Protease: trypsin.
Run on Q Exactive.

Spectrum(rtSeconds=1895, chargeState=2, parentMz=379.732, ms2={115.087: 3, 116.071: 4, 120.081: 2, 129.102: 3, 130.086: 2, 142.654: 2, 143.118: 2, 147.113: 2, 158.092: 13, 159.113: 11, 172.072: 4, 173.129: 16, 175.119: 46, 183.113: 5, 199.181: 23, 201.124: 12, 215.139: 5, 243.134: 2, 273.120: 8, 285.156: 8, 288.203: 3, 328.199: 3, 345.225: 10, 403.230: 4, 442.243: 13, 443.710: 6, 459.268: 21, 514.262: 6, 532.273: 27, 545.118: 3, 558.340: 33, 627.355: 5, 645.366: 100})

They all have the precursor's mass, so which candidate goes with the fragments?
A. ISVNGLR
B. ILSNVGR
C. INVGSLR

ISVNGLR, listed as A.

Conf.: very strong, 99%
Peak identities: {"y6": 645.366, "y1": 175.119, "y5": 558.340, "y4": 459.268, "a2": 173.129, "y4-17": 442.243, "y1-17": 158.092, "b2": 201.124, "y3": 345.225, "int. NGL": 285.156, "b2-18": 183.113, "y6-18": 627.355, "int. NG": 172.072, "y3-17": 328.199, "y2": 288.203}